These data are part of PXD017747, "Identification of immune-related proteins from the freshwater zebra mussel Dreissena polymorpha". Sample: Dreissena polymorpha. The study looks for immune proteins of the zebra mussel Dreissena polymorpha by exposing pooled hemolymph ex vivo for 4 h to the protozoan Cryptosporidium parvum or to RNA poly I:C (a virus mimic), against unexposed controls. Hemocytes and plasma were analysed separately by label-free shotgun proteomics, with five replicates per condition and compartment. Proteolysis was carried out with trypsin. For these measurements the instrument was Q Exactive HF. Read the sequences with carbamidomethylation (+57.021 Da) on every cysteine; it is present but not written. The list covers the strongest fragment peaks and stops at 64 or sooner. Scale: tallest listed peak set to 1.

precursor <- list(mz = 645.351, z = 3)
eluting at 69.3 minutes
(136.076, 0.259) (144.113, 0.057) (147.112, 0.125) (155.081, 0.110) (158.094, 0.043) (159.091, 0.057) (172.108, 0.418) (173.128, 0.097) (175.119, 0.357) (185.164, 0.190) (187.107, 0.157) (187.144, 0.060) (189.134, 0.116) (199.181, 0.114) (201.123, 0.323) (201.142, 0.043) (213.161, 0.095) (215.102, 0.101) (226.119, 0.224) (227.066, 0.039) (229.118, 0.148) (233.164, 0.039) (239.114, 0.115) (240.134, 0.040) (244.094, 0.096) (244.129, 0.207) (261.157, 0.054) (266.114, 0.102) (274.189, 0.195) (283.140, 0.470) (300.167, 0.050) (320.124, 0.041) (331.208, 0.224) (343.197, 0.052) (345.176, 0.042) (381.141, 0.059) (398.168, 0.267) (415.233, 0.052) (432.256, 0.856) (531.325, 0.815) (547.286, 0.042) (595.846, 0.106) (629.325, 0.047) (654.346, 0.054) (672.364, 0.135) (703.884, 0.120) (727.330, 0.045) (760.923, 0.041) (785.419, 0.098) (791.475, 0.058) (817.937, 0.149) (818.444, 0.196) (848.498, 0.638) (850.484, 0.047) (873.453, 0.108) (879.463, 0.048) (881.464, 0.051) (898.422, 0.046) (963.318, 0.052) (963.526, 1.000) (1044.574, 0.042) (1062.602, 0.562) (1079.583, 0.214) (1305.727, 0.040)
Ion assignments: a1 144.113, y1-NH3 158.094, b1 172.108, internal VT-CO 173.128, y1 175.119, internal LV-CO 185.164, internal VD-CO 187.107, internal VT 201.123, internal LV 213.161, internal VD 215.102, internal DL 229.118, internal FL-CO 233.164, internal QD 244.094, internal DK 244.129, internal FL 261.157, y2 274.189, b2-NH3 283.140, b2 300.167, internal DGF 320.124, y3 331.208, internal DKV 343.197, internal TDK 345.176, b3-NH3 398.168, y4-NH3 415.233, y4 432.256, y5 531.325, y11 2+ 595.846, b5 629.325, y13 2+ 703.884, b6-NH3 727.330, y7 791.475, y15 2+ 817.937, y15 2+ iso1 818.444, y8 848.498, y16-NH3 2+ 873.453, y9 963.526, y10-H2O 1044.574, y10 1062.602, y12 1305.727
Hits:
1) (carb)-KQDLTDKVDGFLVTGVR - high, 85%
Mods: carbamylation on the N-terminus
Intensity explained: 79%
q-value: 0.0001
From protein: C1q domain-containing protein (DPMN_192709, A0A9D4BFD0)
Organism: Dreissena polymorpha
Measured neutral mass: 1933.031 Da